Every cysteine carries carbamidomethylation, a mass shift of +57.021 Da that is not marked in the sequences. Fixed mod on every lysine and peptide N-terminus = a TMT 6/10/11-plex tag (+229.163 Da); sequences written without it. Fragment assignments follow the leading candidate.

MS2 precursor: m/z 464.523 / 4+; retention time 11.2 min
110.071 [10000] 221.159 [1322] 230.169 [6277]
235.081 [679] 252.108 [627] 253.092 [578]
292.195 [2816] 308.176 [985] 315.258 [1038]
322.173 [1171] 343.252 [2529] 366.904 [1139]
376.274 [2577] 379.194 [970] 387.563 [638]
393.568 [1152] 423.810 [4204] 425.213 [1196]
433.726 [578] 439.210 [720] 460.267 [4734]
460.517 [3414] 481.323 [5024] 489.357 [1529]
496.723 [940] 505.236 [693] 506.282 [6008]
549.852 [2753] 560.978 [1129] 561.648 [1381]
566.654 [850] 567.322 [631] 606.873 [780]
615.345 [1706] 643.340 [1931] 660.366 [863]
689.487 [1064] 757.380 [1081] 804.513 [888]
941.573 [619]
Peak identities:
- 110.071: H immonium
- 230.169: whole tag
- 252.108: int. HN
- 253.092: int. HD
- 315.258: a1
- 322.173: b3^2
- 343.252: b1
- 366.904: y5^3
- 376.274: y1
- 379.194: b4^2
- 423.810: y3^2
- 439.210: b5-NH3^2
- 460.267: precursor-NH3^4
- 460.517: precursor-NH3^4 iso1
- 481.323: y4^2
- 489.357: y2
- 496.723: b6-NH3^2
- 505.236: b6^2
- 506.282: b2
- 549.852: y5^2
- 606.873: y6^2
- 615.345: a3
- 643.340: b3
- 757.380: b4
Ranked matches:
* IM(diox)HNHDKLK, good, 90%
Modifications: dioxidation on M2
Bonds covered: 8 of 8
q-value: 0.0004
Protein: Phosphatidylinositol 3-kinase regulatory subunit alpha (Pik3r1, P26450)
Organism: Mus musculus
Measured neutral mass: 1854.063 Da

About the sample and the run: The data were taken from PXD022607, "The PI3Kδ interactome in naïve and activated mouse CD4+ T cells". Organism: Mus musculus. Sample conditions: material: CD4+ T cell blasts; extract: streptavidin affinity purification; mixed: p110δ-AviTag vs control pull-down, unstimulated vs TCR-stimulated. For digestion, trypsin was used. The spectra come from Q Exactive Plus, and fragmentation was by HCD.